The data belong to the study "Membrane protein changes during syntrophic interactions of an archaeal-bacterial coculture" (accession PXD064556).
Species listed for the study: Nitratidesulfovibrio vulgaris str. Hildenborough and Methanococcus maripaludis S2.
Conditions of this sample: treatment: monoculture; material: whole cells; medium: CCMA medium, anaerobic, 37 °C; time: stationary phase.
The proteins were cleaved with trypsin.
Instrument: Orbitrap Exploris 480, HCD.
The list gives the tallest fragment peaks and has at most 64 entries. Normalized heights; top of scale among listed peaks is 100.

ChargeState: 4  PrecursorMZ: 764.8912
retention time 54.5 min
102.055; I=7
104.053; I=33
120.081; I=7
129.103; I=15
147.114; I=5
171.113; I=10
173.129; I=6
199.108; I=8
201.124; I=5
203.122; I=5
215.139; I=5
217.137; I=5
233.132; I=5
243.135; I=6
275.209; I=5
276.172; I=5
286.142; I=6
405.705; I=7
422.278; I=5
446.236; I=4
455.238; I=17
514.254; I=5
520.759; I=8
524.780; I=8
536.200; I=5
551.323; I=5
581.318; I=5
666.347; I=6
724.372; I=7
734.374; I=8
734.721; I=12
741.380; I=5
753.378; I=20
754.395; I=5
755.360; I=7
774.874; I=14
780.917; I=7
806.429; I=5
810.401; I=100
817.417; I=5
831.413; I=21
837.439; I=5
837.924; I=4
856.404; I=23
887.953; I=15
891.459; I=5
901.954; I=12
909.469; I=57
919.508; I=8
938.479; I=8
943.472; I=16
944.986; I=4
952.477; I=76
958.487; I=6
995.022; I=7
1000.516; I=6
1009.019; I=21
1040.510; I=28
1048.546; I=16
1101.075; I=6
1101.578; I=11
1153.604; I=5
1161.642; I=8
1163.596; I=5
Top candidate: TPSIDNLDPFYREILEIMVGSDEFKK (prob. 99%)
Mods: none | Chemical formula: C138H214N32O44S | Calculated mass: 3055.5212 Da | Precursor mass error: +4.7 ppm | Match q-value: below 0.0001 | Protein: ATP/GTP-binding site motif A (P-loop):Small GTP-binding protein domain (MMP0901, Q6LYT6) | Position in protein: 75-100 | Species: Methanococcus maripaludis | Precursor neutral mass: 3055.536 Da | Residues whose order the peaks leave open: T1-P2, I4-D5, N6-L7, P9-E13
Identified fragments:
102.055; I=7 immonium E
104.053; I=33 immonium M
120.081; I=7 immonium F
129.103; I=15 y(1)-H2O
147.114; I=5 y(1)
171.113; I=10 a(2)
173.129; I=6 SI-CO internal
199.108; I=8 b(2)
201.124; I=5 SI internal
203.122; I=5 ?
215.139; I=5 EI-CO internal
217.137; I=5 ?
233.132; I=5 ?
243.135; I=6 EI internal
275.209; I=5 y(2)
276.172; I=5 FK internal
286.142; I=6 b(3)
405.705; I=7 y(7)++
422.278; I=5 y(3)
446.236; I=4 y(8)-H2O++
455.238; I=17 y(8)++
514.254; I=5 b(5)
520.759; I=8 y(9)++
524.780; I=8 ?
536.200; I=5 ?
551.323; I=5 y(4)
581.318; I=5 ?
666.347; I=6 y(5)
724.372; I=7 ?
734.374; I=8 y(18)+++
734.721; I=12 ?
741.380; I=5 b(7)
753.378; I=20 y(6)
754.395; I=5 ?
755.360; I=7 ?
774.874; I=14 b(13)++
780.917; I=7 ?
806.429; I=5 ?
810.401; I=100 y(7)
817.417; I=5 ?
831.413; I=21 b(14)++
837.439; I=5 ?
837.924; I=4 ?
856.404; I=23 b(8)
887.953; I=15 b(15)++
891.459; I=5 y(8)-H2O
901.954; I=12 ?
909.469; I=57 y(8)
919.508; I=8 ?
938.479; I=8 ?
943.472; I=16 b(16)-H2O++
944.986; I=4 ?
952.477; I=76 b(16)++
958.487; I=6 ?
995.022; I=7 ?
1000.516; I=6 b(17)-NH3++
1009.019; I=21 b(17)++
1040.510; I=28 y(9)
1048.546; I=16 ?
1101.075; I=6 y(18)++
1101.578; I=11 y(18)++ iso1
1153.604; I=5 y(10)
1161.642; I=8 ?
1163.596; I=5 ?